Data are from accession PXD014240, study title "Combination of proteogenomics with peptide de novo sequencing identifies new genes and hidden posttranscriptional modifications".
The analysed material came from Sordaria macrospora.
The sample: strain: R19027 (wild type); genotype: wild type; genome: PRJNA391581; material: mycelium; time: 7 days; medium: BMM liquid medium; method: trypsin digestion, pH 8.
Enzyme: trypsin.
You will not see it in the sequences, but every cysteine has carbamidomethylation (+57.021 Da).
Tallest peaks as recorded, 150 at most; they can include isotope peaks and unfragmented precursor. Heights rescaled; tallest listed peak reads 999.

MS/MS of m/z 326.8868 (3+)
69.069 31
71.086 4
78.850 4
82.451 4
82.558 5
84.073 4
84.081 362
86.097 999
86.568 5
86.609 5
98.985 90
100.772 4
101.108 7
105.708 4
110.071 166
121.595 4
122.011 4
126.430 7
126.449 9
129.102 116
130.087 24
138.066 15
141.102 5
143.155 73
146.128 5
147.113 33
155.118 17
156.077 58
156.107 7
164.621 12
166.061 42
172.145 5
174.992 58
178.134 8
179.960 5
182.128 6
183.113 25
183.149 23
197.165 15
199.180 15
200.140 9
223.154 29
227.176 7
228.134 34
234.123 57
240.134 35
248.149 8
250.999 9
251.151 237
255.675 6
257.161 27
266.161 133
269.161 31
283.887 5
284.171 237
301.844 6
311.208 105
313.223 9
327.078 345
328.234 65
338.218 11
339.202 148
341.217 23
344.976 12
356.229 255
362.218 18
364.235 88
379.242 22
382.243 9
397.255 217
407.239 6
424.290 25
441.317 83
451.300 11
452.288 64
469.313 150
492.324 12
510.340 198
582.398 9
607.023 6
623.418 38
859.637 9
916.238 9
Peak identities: 147.113 = y(1)+; 284.171 = y(2)+; 397.255 = y(3)+; 510.340 = y(4)+; 255.675 = y(4)++; 623.418 = y(5)+; 200.140 = b(2)+; 257.161 = b(3)+; 356.229 = b(4)+; 469.313 = b(5)+; 582.398 = b(6)+; 129.102 = y(1)-H2O+; 130.087 = y(1)-NH3+; 266.161 = y(2)-H2O+; 379.242 = y(3)-H2O+; 182.128 = b(2)-H2O+; 183.113 = b(2)-NH3+; 240.134 = b(3)-NH3+; 338.218 = b(4)-H2O+; 339.202 = b(4)-NH3+; 451.300 = b(5)-H2O+; 452.288 = b(5)-NH3+; 101.108 = a(1)+; 172.145 = a(2)+; 328.234 = a(4)+; 441.317 = a(5)+; 199.180 = II-CO internal; 223.154 = LH-CO internal; 227.176 = II internal; 228.134 = AGV internal; 251.151 = LH internal; 341.217 = AGVI internal; 364.235 = ILH internal; 84.081 = immonium K-NH3; 86.097 = immonium L/I; 110.071 = immonium H
Plausible peptides:
1. KAGVIILHK (confident, 99%)
Calculated mass: 977.6386 Da; Precursor error: -0.0 ppm; Bonds covered: 7 of 8; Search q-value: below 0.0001; From protein: 2-nitropropane dioxygenase (SMACR_03439, A0A8S8ZP41); Residues: 115-123; Stretches of unproven order: K1-A2